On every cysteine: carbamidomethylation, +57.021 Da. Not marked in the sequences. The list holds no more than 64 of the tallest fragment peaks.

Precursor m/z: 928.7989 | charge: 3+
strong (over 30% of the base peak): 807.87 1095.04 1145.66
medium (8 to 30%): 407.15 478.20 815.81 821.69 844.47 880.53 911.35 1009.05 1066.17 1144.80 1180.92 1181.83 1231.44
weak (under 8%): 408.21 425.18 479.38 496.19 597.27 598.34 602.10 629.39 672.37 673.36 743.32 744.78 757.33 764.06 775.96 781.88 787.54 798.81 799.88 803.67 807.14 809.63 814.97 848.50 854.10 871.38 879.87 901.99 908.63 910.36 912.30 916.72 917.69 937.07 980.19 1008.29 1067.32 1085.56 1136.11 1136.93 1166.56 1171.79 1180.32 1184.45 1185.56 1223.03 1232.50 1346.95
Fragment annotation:
- y14²⁺, 844.47
- y17²⁺, 980.19
- y19²⁺, 1066.17
- y21²⁺, 1144.80
- y22²⁺, 1180.92
- y23²⁺, 1231.44
- b4, 425.18
- b5, 496.19
- b6, 597.27
- y9-NH3, 1185.56
- b4-H2O, 407.15
- b5-H2O, 478.20
- b5-H2O 13C, 479.38
- b6 13C, 598.34
Peptide: (-17.03)-QIVTATGDGSIAAQSAQHYVEELKER
Certainty: fairly confident
Mods: cyclisation to pyroglutamate on the N-terminus | Chemical formula: C119H190N34O43 | Calculated monoisotopic mass: 2783.3726 Da | Precursor mass error: +0.8 ppm | Cleavages seen: 7 of 25 | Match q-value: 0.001 | Protein's organism: Thermaerobacillus caldiproteolyticus | Observed mass: 2783.375 Da | Order not shown by the fragments: Q1-V3, D8-G9, S10-A12, A13-R26

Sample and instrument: The sample derives from Thermaerobacillus caldiproteolyticus. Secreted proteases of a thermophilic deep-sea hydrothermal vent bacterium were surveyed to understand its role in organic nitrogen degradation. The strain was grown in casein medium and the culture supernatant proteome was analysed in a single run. Sample conditions: strain: 1A02591; material: culture supernatant (secretome); medium: casein medium (0.3% casein, 0.2% yeast extract, artificial seawater, pH 7.5); time: 12 h growth at 55°C; extract: TCA/acetone precipitated proteins, trypsin digest; genome: JAEILW000000000. The proteins were cleaved with trypsin. The fragmentation method was CID, and the measurements were made on LTQ Orbitrap Elite. The fragment scans are low resolution (about ±0.5 m/z).